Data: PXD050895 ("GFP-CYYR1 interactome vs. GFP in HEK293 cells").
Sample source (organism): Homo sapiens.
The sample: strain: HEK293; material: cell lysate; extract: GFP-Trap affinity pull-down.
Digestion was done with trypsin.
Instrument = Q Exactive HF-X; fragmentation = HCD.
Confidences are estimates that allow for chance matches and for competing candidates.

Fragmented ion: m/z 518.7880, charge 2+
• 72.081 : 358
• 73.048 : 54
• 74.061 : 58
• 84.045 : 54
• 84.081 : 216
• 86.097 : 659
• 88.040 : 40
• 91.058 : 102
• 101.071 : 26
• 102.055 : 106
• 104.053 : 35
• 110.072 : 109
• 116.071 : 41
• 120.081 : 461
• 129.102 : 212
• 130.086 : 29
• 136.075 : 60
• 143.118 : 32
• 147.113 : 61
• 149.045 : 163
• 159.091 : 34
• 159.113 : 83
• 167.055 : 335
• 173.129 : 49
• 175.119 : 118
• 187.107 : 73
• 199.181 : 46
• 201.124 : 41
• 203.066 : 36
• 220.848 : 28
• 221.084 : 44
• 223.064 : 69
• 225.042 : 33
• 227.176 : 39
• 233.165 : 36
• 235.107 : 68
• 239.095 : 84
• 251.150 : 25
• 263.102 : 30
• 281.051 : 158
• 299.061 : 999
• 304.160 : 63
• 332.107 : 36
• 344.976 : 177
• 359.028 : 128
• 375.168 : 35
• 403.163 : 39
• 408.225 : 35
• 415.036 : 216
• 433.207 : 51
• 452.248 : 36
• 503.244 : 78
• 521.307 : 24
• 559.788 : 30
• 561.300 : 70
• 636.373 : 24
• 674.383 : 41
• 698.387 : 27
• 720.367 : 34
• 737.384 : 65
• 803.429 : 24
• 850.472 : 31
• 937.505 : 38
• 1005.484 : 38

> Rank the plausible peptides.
{"VSLSEIGFGK": "confident, 99%"}

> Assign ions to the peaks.
72.081 = Imm-V, 84.045 = Imm-E-H2O, 84.081 = Imm-K-NH3, 86.097 = Imm-L/I, 102.055 = Imm-E, 120.081 = Imm-F, 129.102 = y1-H2O, 130.086 = y1-NH3, 147.113 = y1, 159.113 = a2, 187.107 = b2, 408.225 = y4, 521.307 = y5, 720.367 = y7-NH3, 737.384 = y7, 850.472 = y8, 937.505 = y9